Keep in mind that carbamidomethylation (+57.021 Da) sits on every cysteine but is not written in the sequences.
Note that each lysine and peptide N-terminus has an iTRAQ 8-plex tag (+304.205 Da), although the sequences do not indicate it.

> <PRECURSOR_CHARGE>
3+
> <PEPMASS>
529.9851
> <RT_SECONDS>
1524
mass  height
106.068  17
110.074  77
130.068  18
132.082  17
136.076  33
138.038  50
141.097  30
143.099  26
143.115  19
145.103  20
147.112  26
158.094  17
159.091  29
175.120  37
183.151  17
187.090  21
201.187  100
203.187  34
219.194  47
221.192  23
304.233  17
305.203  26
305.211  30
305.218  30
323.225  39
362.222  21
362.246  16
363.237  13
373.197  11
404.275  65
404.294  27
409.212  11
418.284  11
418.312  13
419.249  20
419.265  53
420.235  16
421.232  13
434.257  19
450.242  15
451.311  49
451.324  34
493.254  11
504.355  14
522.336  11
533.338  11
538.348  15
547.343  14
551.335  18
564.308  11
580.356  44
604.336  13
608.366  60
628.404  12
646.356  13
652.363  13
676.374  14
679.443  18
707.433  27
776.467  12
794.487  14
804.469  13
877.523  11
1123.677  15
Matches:
  VFGVSTLEK - 0.99
Modifications: only the fixed ones
Theoretical neutral mass: 1586.9493 Da
Intensity explained: 22%
Neutral mass: 1586.933 Da
Labelled peaks:
451.324 → y1 +K
580.356 → y2 +E
404.275 → b1 +V
551.335 → b2 +F
608.366 → b3 +G
707.433 → b4 +V
794.487 → b5 +S
533.338 → b2-H2O
776.467 → b5-H2O
877.523 → b6-H2O
679.443 → a4
305.211 → intact tag

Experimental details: Source species: Arachis hypogaea. Recorded for this sample: run type: fraction series; material: shell; extract: high-pH reversed-phase peptide fraction; itraq channels: mixed treatment conditions. Digestion of the proteins employed trypsin. The measurements were made on TripleTOF 5600.